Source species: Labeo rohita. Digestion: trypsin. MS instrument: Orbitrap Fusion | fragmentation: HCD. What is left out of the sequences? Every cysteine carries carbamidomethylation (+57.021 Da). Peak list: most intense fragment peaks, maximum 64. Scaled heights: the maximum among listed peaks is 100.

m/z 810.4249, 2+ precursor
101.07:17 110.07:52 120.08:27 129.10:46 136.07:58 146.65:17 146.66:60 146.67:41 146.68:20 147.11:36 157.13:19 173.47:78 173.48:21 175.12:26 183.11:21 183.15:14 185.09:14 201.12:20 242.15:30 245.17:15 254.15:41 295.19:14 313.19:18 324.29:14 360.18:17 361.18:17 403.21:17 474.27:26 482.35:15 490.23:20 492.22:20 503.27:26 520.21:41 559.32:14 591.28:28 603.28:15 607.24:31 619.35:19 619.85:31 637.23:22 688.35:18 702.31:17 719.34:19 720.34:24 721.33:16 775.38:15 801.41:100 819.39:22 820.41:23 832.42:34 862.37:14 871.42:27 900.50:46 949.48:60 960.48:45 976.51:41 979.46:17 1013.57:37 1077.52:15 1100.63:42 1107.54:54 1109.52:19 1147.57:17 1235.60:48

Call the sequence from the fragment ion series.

The uncharged mass of the precursor at m/z 810.4249 (2+) is 1618.835 Da.

Stepping through the y ions from the C-terminus, beginning from water plus a proton (19.018):
y1 175.12: +156.10 = R
y3 403.21: +228.09 = a gap consistent with M + P, or N + N
y4 490.23: +87.02 = S
y5 591.28: +101.05 = T
y6 719.34: +128.06 = Q
y7 832.42: +113.08 = L/I
y8 960.48: +128.06 = Q
y9 1107.54: +147.06 = F
y10 1235.60: +128.06 = Q
Taking the last y ion from MH+ leaves 384.24 = an unresolved gap

That gives [384.24 Da]QFQLQTS[228.09 Da]R; these steps do not settle the rest. Mass does not tell L from I, so L stands for either.

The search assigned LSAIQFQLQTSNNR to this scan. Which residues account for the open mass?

384.24 Da is LSAI, whose residues add up to 384.237.
228.09 Da is NN, whose residues add up to 228.086.
The peptide's calculated mass is 1618.843 Da.

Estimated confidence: 90%
Peaks accounted for:
101.07: immonium Q
120.08: immonium F
175.12: y1
183.11: b2-H2O
201.12: b2
254.15: b3-H2O
313.19: int. AIQ
403.21: y3
490.23: y4
591.28: y5
702.31: y6-NH3
719.34: y6
801.41: parent-H2O²⁺
832.42: y7
960.48: y8
1107.54: y9
1235.60: y10